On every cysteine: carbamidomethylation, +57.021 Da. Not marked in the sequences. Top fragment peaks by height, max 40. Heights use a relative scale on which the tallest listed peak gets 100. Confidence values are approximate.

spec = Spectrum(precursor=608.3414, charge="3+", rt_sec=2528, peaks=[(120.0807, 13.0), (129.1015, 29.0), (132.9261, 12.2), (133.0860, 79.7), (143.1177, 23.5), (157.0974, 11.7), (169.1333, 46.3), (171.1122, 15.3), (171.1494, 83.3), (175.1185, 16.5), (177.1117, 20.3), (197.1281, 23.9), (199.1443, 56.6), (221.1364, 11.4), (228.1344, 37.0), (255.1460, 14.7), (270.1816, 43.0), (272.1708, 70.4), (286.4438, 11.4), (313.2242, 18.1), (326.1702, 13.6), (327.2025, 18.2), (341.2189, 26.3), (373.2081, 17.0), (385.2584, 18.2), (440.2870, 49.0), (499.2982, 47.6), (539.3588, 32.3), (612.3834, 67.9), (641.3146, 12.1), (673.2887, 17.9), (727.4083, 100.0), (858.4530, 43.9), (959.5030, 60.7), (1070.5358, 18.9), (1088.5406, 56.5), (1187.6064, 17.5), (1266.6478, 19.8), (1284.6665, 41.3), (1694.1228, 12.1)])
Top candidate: VVAVGLPVETMDLNIPR - firm, 99%
Formula: C81H139N21O24S
Monoisotopic mass: 1822.0023 Da
Precursor mass error: +0.1 ppm
Bonds covered: 13 of 16
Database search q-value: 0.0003
Measured neutral mass: 1822.002 Da
Labelled peaks: int. VG-CO = 129.1015, int. VA-CO = 143.1177, int. VG = 157.0974, int. PV-CO = 169.1333, int. VA = 171.1122, a2 = 171.1494, y1 = 175.1185, int. PV = 197.1281, b2 = 199.1443, int. LN = 228.1344, y2-NH3 = 255.1460, b3 = 270.1816, y2 = 272.1708, int. PVE = 326.1702, int. VAVG = 327.2025, int. LNI = 341.2189, y3 = 385.2584, y4 = 499.2982, b6 = 539.3588, y5 = 612.3834, int. PVETMD = 673.2887, y6 = 727.4083, y7 = 858.4530, y8 = 959.5030, y9-H2O = 1070.5358, y9 = 1088.5406, y10 = 1187.6064, y11-H2O = 1266.6478, y11 = 1284.6665

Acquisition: Proteolysis was carried out with trypsin. Which instrument and fragmentation? Q Exactive HF and HCD.